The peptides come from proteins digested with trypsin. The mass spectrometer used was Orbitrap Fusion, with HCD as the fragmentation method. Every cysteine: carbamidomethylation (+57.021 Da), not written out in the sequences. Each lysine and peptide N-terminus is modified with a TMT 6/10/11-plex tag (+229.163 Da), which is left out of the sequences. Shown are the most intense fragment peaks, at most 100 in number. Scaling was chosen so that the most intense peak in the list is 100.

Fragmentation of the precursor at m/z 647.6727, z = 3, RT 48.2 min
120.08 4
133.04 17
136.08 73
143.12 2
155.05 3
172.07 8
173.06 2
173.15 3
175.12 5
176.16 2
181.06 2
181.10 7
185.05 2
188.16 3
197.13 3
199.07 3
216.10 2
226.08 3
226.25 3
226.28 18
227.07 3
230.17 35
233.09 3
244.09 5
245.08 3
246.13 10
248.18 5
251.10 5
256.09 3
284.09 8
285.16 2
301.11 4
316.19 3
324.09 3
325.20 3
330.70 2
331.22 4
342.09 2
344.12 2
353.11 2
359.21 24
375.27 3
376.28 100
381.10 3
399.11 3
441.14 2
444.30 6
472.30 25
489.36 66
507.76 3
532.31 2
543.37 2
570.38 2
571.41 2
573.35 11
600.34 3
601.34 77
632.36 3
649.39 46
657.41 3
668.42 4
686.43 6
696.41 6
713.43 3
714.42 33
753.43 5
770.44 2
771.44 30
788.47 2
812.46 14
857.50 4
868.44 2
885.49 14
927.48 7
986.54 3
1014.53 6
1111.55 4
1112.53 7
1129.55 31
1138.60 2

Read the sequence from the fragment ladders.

Precursor record: m/z 647.6727 | charge 3+ | neutral mass 1939.996 Da.

y ladder from the C-terminus, baseline water + proton = 19.018:
y1 376.28: +357.26 = K(+229.16)
y2 489.36: +113.08 = L/I
y3 649.39: +160.03 = C(+57.02)
y4 812.46: +163.07 = Y
y5 927.48: +115.02 = D
Mass difference, last y ion to MH+: 1013.52 = an unassigned stretch

Here is the b series, read from the N-terminus and starting from a proton (1.007):
b1 359.21: +358.20 = E with the terminal +229.16
b2 472.30: +113.09 = L/I
b3 601.34: +129.04 = E
b4 714.42: +113.08 = L/I
b5 771.44: +57.02 = G
b6 885.49: +114.05 = N
b7 1014.53: +129.04 = E
b8 1129.55: +115.02 = D

The matching peptide is EIELGNEDYCIK; 1939.997 Da is its calculated mass. The ladders do not distinguish L from I.

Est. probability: 0.99
Assigned peaks: 376.28 = y1, 601.34 = b3, 136.08 = imm Y, 489.36 = y2, 649.39 = y3, 230.17 = tag ion, 714.42 = b4, 1129.55 = b8, 771.44 = b5, 472.30 = b2, 359.21 = b1, 133.04 = imm C(cam), 812.46 = y4, 885.49 = b6, 573.35 = a3, 172.07 = int GN, 927.48 = y5, 1112.53 = b8-NH3, 686.43 = a4, 1014.53 = b7, 444.30 = a2, 696.41 = b4-H2O, 244.09 = int NE, 753.43 = b5-H2O, 1111.55 = b8-H2O, 857.50 = a6, 331.22 = a1, 301.11 = int GNE, 986.54 = a7, 632.36 = y3-NH3, 325.20 = y3++, 226.08 = int NE-H2O, 227.07 = int ED-H2O, 245.08 = int ED, 216.10 = int NE-CO, 285.16 = int LGN